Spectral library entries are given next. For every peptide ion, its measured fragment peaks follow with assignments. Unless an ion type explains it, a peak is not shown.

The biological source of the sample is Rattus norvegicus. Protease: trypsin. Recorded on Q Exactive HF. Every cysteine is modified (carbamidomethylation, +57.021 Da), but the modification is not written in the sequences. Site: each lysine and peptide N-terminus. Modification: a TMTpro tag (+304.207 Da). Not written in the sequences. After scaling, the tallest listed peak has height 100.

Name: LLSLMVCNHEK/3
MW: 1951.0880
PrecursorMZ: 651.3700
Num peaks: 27
110.071 72 Imm-H
305.214 35 intact tag
390.303 11 a1+
418.298 33 b1+
451.320 85 y1+
531.382 25 b2+
562.352 13 y2-H2O+
580.362 75 y2+
600.404 20 b3-H2O+
618.414 54 b3+
703.504 10 a4+
713.488 22 b4-H2O+
717.421 60 y3+
731.498 100 b4+
831.463 28 y4+
862.538 96 b5+
961.607 38 b6+
974.469 10 y5-NH3+
991.494 48 y5+
1090.562 21 y6+
1121.636 13 b7+
1221.604 13 y7+
1235.680 19 b8+
1372.737 9 b9+
1421.719 15 y9+
1534.802 11 y10+
1952.088 34 precursor+
Confidence in the match: 0.99

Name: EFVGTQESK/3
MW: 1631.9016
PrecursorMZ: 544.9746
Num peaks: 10
120.081 20 Imm-F
305.214 46 intact tag
434.257 40 b1+
451.320 93 y1+
538.352 75 y2+
553.330 11 a2+
581.326 100 b2+
649.383 8 y3-H2O+
667.395 36 y3+
680.394 48 b3+
Confidence in the match: 0.99

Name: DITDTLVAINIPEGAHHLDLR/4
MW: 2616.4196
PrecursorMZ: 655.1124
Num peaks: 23
110.071 15 Imm-H
175.119 13 y1+
284.124 5 internal-PEG
284.197 6 internal-LVA
288.203 96 y2+
299.171 45 internal-AIN
398.240 9 internal-VAIN
403.229 9 y3+
420.241 28 b1+
492.220 9 internal-PEGAH
516.314 9 y4+
533.326 41 b2+
616.362 19 b3-H2O+
634.373 39 b3+
653.373 27 y5+
731.388 10 b4-H2O+
749.400 100 b4+
790.431 8 y6+
832.437 64 b5-H2O+
850.448 46 b5+
918.488 10 y8+
963.532 19 b6+
1127.567 15 y10-NH3+
Confidence in the match: 0.99

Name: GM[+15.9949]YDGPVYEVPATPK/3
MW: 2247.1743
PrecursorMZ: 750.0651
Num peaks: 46
136.076 38 Imm-Y
141.102 7 internal-PA-CO
155.081 2 internal-GP
169.097 16 internal-PA
169.133 15 internal-PV-CO
173.092 2 internal-AT
197.128 3 internal-PV
254.150 2 internal-GPV
265.118 5 internal-YE-CO
270.109 2 internal-DGP
270.145 12 internal-PAT
293.113 16 internal-YE
305.214 4 intact tag
336.119 2 internal-YDG
362.236 2 b1+
451.320 13 y1+
489.233 2 internal-PVYE
509.271 11 b2+
548.372 100 y2+
631.410 7 y3-H2O+
649.420 21 y3+
672.334 9 b3+
702.447 3 y4-H2O+
720.457 8 y4+
723.363 12 b4-CH4SO+
780.384 11 b5-CH4SO+
787.361 28 b4+
799.499 11 y5-H2O+
817.510 72 y5+
826.371 7 b5-H2O+
844.382 95 b5+
877.436 2 b6-CH4SO+
916.578 3 y6+
923.425 3 b6-H2O+
941.435 17 b6+
976.506 10 b7-CH4SO+
1012.509 18 a7+
1022.492 8 b7-H2O+
1040.504 54 b7+
1139.569 3 b8-CH4SO+
1203.567 6 b8+
1268.611 10 b9-CH4SO+
1304.612 2 a9+
1332.610 13 b9+
1367.681 3 b10-CH4SO+
1431.678 4 b10+
Confidence in the match: 0.99

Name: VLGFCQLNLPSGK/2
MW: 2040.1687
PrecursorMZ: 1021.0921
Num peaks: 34
120.081 2 Imm-F
289.096 3 internal-CQ
305.214 12 intact tag
376.288 14 a1+
404.283 38 b1+
451.320 9 y1+
489.372 2 a2+
508.341 11 y2+
517.367 20 b2+
574.388 13 b3+
595.373 5 y3+
674.415 4 y4-H2O+
692.425 100 y4+
721.457 19 b4+
805.510 18 y5+
853.492 5 a5+
881.487 14 b5+
919.552 17 y6+
981.551 5 a6+
1009.546 24 b6+
1032.637 8 y7+
1094.636 4 a7+
1122.630 20 b7+
1143.675 2 y8-NH3+
1160.699 3 y8+
1208.678 6 a8+
1219.650 2 b8-NH3+
1236.673 40 b8+
1320.727 2 y9+
1332.738 2 b9-NH3+
1349.757 28 b9+
1524.817 5 y11+
1637.901 4 y12+
2041.174 35 precursor+
Confidence in the match: 0.99

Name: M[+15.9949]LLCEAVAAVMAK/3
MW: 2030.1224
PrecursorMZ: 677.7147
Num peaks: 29
143.118 4 internal-AV-CO
171.113 4 internal-AV
242.150 4 internal-AVA
290.080 15 internal-CE
305.214 4 intact tag
361.117 12 internal-CEA
451.320 35 y1+
452.250 6 b1+
522.357 42 y2+
537.340 2 a2+
565.334 20 b2+
614.419 3 b3-CH4SO+
650.422 6 a3+
653.397 48 y3+
660.407 2 b3-H2O+
752.466 18 y4+
823.503 11 y5+
838.447 29 b4+
894.541 9 y6+
903.492 3 b5-CH4SO+
939.495 3 a5+
967.490 55 b5+
974.530 7 b6-CH4SO+
1020.515 3 b6-H2O+
1038.527 100 b6+
1073.601 2 b7-CH4SO+
1137.596 25 b7+
1208.633 11 b8+
1279.670 4 b9+
Confidence in the match: 0.99